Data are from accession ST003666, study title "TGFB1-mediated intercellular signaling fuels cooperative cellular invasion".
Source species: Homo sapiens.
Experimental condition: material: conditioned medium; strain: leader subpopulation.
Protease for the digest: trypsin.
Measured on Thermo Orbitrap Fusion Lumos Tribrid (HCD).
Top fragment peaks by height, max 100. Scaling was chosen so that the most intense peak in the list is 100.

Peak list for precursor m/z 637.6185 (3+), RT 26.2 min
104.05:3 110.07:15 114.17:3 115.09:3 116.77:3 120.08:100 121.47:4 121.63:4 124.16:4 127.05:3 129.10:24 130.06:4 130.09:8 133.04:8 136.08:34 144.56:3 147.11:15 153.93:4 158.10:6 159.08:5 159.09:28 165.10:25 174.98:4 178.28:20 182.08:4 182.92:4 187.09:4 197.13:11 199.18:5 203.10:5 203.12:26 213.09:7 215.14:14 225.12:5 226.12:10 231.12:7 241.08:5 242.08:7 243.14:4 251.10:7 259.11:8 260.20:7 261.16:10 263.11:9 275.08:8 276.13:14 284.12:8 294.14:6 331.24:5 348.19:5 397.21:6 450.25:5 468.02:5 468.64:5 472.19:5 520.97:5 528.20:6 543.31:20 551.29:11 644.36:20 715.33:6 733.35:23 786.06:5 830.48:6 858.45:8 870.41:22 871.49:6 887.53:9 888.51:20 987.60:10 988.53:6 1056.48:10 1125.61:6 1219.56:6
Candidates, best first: {"FQETWYWHGDVNSNK": "99%"}
PTMs: none | Chemical formula: C88H115N23O26 | Calculated mass: 1909.8384 Da | Matched intensity: 43% | Cleavages seen: 8 of 14 | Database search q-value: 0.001 | Protein's organism: Homo sapiens | Order not fixed by the main ion series: F1-Q2, E3-W5, G9-N12
Fragment matches:
110.07 → imm H
120.08 → imm F
129.10 → y1-H2O
130.09 → y1-NH3
136.08 → imm Y
147.11 → y1
159.09 → imm W
259.11 → b2-NH3
261.16 → y2
276.13 → b2
348.19 → y3
715.33 → y7-H2O
733.35 → y7
870.41 → y8
1056.48 → y9
1219.56 → y10